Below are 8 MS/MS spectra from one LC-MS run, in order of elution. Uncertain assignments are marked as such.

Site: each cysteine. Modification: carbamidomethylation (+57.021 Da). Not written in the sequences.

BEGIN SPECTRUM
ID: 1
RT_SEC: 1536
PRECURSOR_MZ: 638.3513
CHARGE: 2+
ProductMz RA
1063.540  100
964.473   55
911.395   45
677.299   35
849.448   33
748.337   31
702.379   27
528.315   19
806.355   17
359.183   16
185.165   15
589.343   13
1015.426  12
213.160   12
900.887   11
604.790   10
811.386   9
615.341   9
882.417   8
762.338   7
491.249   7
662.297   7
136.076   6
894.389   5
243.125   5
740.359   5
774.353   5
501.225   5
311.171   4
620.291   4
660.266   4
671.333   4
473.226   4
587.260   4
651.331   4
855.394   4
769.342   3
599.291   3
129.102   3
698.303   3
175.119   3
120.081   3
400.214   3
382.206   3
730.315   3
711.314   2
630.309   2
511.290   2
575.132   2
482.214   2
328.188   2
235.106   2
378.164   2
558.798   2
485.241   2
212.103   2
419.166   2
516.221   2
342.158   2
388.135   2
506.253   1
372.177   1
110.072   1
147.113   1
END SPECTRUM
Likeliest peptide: VIVDFSSPNVAK
Confidence in the match: confident, 99%
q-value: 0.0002; Order not shown by the fragments: V1-I2, P8-A11
Marked peaks: 120.08 -> F immonium; 129.10 -> y1-18; 147.11 -> y1; 185.17 -> a2; 212.10 -> PN internal; 213.16 -> b2; 235.11 -> FS internal; 311.17 -> PNV internal; 328.19 -> IVD internal; 382.21 -> PNVA internal; 511.29 -> y5-17; 528.32 -> y5; 615.34 -> y6; 702.38 -> y7; 849.45 -> y8; 964.47 -> y9; 1063.54 -> y10

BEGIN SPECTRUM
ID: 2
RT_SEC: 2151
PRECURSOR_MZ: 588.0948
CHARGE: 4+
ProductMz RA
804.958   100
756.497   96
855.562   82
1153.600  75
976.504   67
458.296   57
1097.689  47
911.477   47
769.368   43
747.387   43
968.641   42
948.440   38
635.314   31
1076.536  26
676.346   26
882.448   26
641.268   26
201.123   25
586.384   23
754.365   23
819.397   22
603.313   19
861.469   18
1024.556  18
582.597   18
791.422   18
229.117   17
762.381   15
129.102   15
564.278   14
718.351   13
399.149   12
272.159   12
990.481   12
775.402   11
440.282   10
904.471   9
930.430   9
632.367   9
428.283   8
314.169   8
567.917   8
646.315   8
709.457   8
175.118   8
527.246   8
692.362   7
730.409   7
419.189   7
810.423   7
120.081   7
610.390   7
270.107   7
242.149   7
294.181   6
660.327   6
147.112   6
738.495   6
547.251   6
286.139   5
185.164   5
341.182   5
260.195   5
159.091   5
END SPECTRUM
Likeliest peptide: VETGIIKPGEDIEIVGLKPTIK
Confidence in the match: confident, 99%
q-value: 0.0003; Order not shown by the fragments: V1-E2, T3-K7, P8-E10, D11-I12, G16-L17, P19-T20
Marked peaks: 129.10 -> y1-18; 147.11 -> y1; 201.12 -> a2; 229.12 -> b2; 260.20 -> y2; 272.16 -> TGI internal; 399.15 -> PGED internal; 428.28 -> y8^2; 440.28 -> y4-18; 458.30 -> y4; 586.38 -> y5; 738.50 -> y7-18; 756.50 -> y7; 804.96 -> y15^2; 855.56 -> y8; 968.64 -> y9; 1024.56 -> b10; 1097.69 -> y10

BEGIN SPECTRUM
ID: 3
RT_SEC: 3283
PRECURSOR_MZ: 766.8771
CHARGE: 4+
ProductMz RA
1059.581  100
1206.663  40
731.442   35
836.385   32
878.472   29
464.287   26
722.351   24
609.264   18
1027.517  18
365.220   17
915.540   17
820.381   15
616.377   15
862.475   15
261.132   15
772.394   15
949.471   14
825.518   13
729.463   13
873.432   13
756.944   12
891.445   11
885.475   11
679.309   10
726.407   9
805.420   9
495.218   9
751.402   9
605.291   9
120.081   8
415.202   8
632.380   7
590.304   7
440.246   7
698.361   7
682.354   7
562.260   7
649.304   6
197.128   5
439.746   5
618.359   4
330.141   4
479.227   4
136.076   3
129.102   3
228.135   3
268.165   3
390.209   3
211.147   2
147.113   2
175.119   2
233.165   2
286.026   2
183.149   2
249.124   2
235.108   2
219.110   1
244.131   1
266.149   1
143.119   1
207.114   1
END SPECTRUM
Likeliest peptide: VPPAVPGIMFLSGGQSEM[+15.9949]EATLNLNSM[+15.9949]NK
Confidence in the match: tentative, 45%
Not ruled out: VPPAVPGIM[+15.9949]FLSGGQSEMEATLNLNSM[+15.9949]NK [tentative, 45%]
Marked peaks under the best match: 120.08 -> F immonium; 129.10 -> y1-18; 147.11 -> y1; 197.13 -> b2; 244.13 -> y2-17; 266.15 -> PPA internal; 268.17 -> PAV internal; 330.14 -> SGGQ internal; 365.22 -> b4; 464.29 -> b5; 479.23 -> MFLS internal; 495.22 -> y4; 609.26 -> y5; 618.36 -> b7; 722.35 -> y6; 731.44 -> b8; 772.39 -> y7-64; 836.39 -> y7; 862.48 -> b9; 885.48 -> y8-64; 949.47 -> y8

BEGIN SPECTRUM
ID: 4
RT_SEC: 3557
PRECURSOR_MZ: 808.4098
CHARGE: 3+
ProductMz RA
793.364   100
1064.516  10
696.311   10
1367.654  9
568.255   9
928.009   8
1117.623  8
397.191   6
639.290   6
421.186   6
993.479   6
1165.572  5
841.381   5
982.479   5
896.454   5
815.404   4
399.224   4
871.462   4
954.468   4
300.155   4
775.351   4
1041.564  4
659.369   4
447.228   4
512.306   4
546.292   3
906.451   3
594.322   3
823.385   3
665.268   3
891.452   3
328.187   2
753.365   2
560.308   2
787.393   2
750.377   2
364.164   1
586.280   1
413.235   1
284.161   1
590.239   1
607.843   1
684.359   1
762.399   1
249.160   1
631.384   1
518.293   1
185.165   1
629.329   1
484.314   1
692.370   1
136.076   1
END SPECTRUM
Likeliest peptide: VLDALFPSVLGGTCSIPGAFGCGK
Confidence in the match: confident, 99%
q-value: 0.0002; Order not shown by the fragments: V1-D3, P7-C14, C22-K24
Marked peaks: 185.17 -> a2; 284.16 -> PSV internal; 300.16 -> LDA internal; 328.19 -> b3; 364.16 -> y3; 399.22 -> b4; 421.19 -> y4; 484.31 -> a5; 512.31 -> b5; 568.26 -> y5; 590.24 -> PGAFGC internal; 631.38 -> a6; 639.29 -> y6; 659.37 -> b6; 696.31 -> y7; 793.36 -> y8; 906.45 -> y9; 993.48 -> y10

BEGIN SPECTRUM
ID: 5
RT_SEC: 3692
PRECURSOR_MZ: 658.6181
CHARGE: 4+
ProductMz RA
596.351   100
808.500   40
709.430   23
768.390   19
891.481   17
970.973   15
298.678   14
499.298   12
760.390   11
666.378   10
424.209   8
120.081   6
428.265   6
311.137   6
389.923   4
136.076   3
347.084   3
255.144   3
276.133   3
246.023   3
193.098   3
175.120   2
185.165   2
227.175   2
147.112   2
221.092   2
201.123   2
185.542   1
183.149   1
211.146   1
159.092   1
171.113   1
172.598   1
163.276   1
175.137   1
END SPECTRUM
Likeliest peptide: GYLGPDQLPQALSGVDLVVIPAGVPR
Confidence in the match: fairly confident, 90%
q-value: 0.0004; Order not shown by the fragments: G1-Y2, L3-V18, G23-P25
Marked peaks: 136.08 -> Y immonium; 171.11 -> LG internal; 175.12 -> y1; 183.15 -> LP-28 internal; 193.10 -> a2; 201.12 -> LS internal; 211.15 -> LP internal; 221.09 -> b2; 255.14 -> y2-17; 298.68 -> y6^2; 428.27 -> y4; 499.30 -> y5; 596.35 -> y6; 709.43 -> y7; 808.50 -> y8

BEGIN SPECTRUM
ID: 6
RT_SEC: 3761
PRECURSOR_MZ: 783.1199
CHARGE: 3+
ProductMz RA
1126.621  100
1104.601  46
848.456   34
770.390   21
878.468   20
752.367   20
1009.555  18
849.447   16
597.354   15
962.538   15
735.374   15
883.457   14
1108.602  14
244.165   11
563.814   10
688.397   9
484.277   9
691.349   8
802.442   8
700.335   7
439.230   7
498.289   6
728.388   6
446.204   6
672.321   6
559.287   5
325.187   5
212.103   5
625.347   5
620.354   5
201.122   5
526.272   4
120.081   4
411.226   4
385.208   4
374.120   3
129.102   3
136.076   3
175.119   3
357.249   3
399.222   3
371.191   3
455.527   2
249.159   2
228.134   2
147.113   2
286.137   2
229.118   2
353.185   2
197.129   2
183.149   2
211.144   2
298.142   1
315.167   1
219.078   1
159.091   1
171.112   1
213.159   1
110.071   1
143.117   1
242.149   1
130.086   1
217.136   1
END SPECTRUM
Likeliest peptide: LLGDVVIANGGVLPNINSMLLPK
Confidence in the match: confident, 99%
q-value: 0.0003; Order not shown by the fragments: L1-D4, I7-G11, P14-I16, S18-L20
Marked peaks: 129.10 -> y1-18; 130.09 -> y1-17; 147.11 -> y1; 244.17 -> y2; 286.14 -> LGD internal; 325.19 -> LPN internal; 357.25 -> y3; 371.19 -> GDVV internal; 385.21 -> LGDV internal; 399.22 -> b4; 439.23 -> PNIN internal; 446.20 -> INSM internal; 498.29 -> b5; 563.81 -> y10^2; 597.35 -> b6; 620.35 -> y11^2; 688.40 -> y6; 802.44 -> y7; 1009.56 -> b11; 1108.60 -> y10-18; 1126.62 -> y10

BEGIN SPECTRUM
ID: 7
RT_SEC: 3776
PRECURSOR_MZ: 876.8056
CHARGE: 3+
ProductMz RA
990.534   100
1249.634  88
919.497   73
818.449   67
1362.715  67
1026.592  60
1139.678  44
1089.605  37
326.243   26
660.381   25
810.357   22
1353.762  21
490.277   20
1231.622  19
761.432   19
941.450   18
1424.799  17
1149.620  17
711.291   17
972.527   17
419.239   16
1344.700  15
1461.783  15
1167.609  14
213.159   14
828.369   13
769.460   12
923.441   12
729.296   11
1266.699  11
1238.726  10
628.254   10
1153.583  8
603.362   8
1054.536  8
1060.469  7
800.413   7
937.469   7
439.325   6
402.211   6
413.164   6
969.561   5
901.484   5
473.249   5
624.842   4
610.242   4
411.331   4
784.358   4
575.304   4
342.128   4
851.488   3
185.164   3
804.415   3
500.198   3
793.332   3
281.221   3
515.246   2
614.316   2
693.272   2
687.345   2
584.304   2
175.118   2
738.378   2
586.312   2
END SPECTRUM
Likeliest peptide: VLLLPEDASQTVICVATGTGIAPFR
Confidence in the match: confident, 99%
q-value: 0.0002; Order not shown by the fragments: V1-L2, P5-A8, S9-T11, P23-F24
Marked peaks: 175.12 -> y1; 185.16 -> a2; 213.16 -> b2; 326.24 -> b3; 342.13 -> PED internal; 402.21 -> y3-17; 411.33 -> a4; 413.16 -> PEDA internal; 419.24 -> y3; 439.33 -> b4; 473.25 -> y4-17; 490.28 -> y4; 500.20 -> PEDAS internal; 603.36 -> y5; 628.25 -> PEDASQ internal; 660.38 -> y6; 761.43 -> y7; 818.45 -> y8; 851.49 -> b8; 901.48 -> y9-18; 919.50 -> y9; 972.53 -> y10-18; 990.53 -> y10; 1089.61 -> y11; 1149.62 -> b11-18; 1231.62 -> y12-18; 1249.63 -> y12; 1266.70 -> b12; 1344.70 -> y13-18; 1362.72 -> y13; 1461.78 -> y14

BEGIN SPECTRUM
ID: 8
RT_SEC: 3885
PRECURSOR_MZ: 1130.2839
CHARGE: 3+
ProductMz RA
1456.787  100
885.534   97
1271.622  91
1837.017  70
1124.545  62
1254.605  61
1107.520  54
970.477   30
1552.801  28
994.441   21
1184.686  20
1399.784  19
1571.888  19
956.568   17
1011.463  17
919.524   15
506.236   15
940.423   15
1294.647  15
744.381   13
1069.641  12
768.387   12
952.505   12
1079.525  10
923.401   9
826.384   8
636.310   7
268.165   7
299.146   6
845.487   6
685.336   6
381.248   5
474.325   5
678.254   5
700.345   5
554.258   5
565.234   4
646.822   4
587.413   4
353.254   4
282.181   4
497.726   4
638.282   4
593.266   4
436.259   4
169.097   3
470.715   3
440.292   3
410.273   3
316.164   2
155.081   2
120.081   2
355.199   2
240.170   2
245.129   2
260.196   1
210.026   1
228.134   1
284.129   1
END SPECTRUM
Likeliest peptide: QHSQTMLNALFPALPGLIGGSADLAPSNLTLLK
Confidence in the match: fairly confident, 90%
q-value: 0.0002; Order not shown by the fragments: Q1-L7, P12-L14, P15-I18, G20-A22, P26-N28, T30-L31, L32-K33
Marked peaks: 120.08 -> F immonium; 155.08 -> PG internal; 169.10 -> PA internal; 228.13 -> LN internal; 245.13 -> ML internal; 260.20 -> y2; 268.17 -> LPG internal; 282.18 -> PAL internal; 316.16 -> FPA internal; 381.25 -> LPGL internal; 470.72 -> b8^2; 474.33 -> y4; 497.73 -> b9-17^2; 506.24 -> b9^2; 554.26 -> b10-17^2; 565.23 -> b5-17; 587.41 -> y5; 636.31 -> b11^2; 768.39 -> b14-17^2; 826.38 -> b7; 885.53 -> y8; 923.40 -> b8-17; 940.42 -> b8; 956.57 -> y9; 994.44 -> b9-17; 1011.46 -> b9; 1069.64 -> y10; 1107.52 -> b10-17; 1124.55 -> b10; 1184.69 -> y11; 1254.61 -> b11-17; 1271.62 -> b11; 1399.78 -> y14; 1456.79 -> y15; 1552.80 -> b14; 1837.02 -> y19

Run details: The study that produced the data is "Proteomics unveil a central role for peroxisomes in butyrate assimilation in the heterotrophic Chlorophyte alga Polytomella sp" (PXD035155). Sampled organism(s): Polytomella sp. SAG 198.80. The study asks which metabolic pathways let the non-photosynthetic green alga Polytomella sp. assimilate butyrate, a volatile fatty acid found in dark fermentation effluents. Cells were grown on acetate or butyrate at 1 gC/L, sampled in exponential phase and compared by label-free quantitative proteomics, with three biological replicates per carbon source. Sample conditions: strain: SAG 198.80; material: cells; medium: HBP medium with butyrate (1 gC/L); time: exponential growth phase. Peptides were generated by digestion with trypsin. Instrument for these spectra: Q Exactive HF.